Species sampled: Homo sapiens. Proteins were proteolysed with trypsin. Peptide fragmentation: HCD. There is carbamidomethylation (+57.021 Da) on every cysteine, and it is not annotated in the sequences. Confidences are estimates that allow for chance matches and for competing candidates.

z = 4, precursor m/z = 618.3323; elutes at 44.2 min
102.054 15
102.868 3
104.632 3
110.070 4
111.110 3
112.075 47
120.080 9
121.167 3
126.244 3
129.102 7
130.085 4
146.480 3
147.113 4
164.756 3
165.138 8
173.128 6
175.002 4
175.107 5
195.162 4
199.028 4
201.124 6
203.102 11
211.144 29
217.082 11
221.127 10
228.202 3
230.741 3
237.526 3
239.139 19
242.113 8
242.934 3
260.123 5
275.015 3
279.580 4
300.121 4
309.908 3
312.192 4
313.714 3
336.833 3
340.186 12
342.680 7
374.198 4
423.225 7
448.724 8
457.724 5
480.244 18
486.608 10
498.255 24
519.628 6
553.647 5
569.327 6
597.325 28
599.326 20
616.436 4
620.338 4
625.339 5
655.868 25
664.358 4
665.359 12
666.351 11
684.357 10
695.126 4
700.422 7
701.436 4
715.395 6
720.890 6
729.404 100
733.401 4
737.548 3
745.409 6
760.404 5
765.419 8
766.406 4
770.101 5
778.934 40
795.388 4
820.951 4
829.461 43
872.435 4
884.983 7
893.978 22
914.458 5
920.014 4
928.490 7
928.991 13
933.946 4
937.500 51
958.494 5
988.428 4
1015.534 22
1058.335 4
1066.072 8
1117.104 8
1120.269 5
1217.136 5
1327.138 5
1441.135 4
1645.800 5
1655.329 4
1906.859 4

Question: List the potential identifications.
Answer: (+42.01)-PVTTGVSETVFLPREDHLFRK 0.99

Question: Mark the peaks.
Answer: {"immonium E": 102.05, "immonium H": 110.07, "a1": 112.08, "immonium F": 120.08, "y1-18": 129.10, "y1-17": 130.09, "y1": 147.11, "int VT-28": 173.13, "int TT-28": 175.11, "int VT": 201.12, "int TT": 203.10, "a2": 211.14, "int SE": 217.08, "b2-18": 221.13, "b2": 239.14, "int TTG-18": 242.11, "int TTG": 260.12, "a3": 312.19, "b3": 340.19, "b4-18": 423.23, "b5-18": 480.24, "y11^3": 486.61, "b5": 498.26, "y12^3": 519.63, "a6": 569.33, "b6": 597.33, "y9^2": 599.33, "y15^3": 625.34, "y10^2": 655.87, "b7-18": 666.35, "b7": 684.36, "y5": 700.42, "y11-17^2": 720.89, "y11^2": 729.40, "y12^2": 778.93, "b8-18": 795.39, "y13-17^2": 820.95, "y13^2": 829.46, "y14-18^2": 884.98, "y14^2": 893.98, "b9": 914.46, "y15-18^2": 928.49, "y15-17^2": 928.99, "y15^2": 937.50, "y17^2": 1015.53, "y18^2": 1066.07}